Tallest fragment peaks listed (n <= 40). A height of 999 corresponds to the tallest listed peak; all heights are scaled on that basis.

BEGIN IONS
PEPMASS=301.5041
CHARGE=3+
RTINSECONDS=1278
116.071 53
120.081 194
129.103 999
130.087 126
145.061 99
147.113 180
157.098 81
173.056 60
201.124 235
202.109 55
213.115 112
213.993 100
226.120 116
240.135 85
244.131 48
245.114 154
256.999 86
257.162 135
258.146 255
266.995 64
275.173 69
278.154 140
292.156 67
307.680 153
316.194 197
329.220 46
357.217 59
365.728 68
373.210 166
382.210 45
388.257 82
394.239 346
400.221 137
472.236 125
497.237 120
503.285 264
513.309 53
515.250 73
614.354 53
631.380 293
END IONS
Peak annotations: 129.103 = y1-H2O | 130.087 = y1-NH3 | 145.061 = a2 | 147.113 = y1 | 157.098 = internal GV | 173.056 = b2 | 244.131 = a3 | 257.162 = y2-H2O | 258.146 = y2-NH3 | 275.173 = y2 | 307.680 = y5-NH3 2+ | 316.194 = y5 2+ | 357.217 = y6-NH3 2+ | 365.728 = y6 2+ | 382.210 = b4-H2O | 388.257 = y3 | 394.239 = y7 2+ | 400.221 = b4 | 497.237 = b5-H2O | 503.285 = y4 | 515.250 = b5 | 614.354 = y5-NH3 | 631.380 = y5
What it could be:
1. N[Deamidated]GVKDIQK, probability 99%
Molecular formula: C38H67N11O14
Share of listed intensity explained: 68%
Bond coverage: 7 of 7
Species: Homo sapiens
Precursor neutral mass: 901.490 Da

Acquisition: The biological source of the sample is Homo sapiens. Digestion was done with trypsin. Fragmented by HCD.